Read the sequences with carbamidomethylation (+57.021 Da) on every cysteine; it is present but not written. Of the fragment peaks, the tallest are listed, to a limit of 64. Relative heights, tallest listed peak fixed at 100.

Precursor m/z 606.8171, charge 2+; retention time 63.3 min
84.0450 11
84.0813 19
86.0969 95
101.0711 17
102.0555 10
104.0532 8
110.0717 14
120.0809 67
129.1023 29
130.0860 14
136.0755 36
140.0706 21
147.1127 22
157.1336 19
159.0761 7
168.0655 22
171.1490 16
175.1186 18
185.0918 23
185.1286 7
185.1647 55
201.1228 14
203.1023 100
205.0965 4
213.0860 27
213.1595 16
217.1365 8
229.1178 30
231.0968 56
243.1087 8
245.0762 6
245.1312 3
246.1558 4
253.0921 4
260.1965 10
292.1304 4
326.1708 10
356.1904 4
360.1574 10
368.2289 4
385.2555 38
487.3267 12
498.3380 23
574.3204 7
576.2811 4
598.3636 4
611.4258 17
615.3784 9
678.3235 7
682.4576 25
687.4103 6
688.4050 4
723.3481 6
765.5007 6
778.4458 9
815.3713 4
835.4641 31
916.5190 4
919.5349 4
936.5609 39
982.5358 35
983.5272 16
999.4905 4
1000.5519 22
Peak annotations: 147.1127 -> y1, 260.1965 -> y2, 487.3267 -> y4, 615.3784 -> y5, 778.4458 -> y6, 835.4641 -> y7, 982.5358 -> y8, 231.0968 -> b2, 129.1023 -> y1-H2O, 130.0860 -> y1-NH3, 213.0860 -> b2-H2O, 360.1574 -> b3-H2O, 203.1023 -> a2, 205.0965 -> int. FG, 243.1087 -> int. QN, 292.1304 -> int. YQ, 356.1904 -> int. QNL, 84.0450 -> imm(E-H2O), 84.0813 -> imm(K-NH3), 86.0969 -> imm(L/I), 101.0711 -> imm(Q), 102.0555 -> imm(E), 120.0809 -> imm(F), 136.0755 -> imm(Y)
What it could be:
1. TEFGYQNLLK (firm)
Formula: C56H85N13O17; Share of listed intensity explained: 54%; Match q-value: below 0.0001; Protein's organism: Dreissena polymorpha; Observed mass: 1211.620 Da

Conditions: Sampled organism(s): Dreissena polymorpha. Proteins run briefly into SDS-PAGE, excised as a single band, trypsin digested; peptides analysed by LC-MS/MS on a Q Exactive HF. The protease here was trypsin.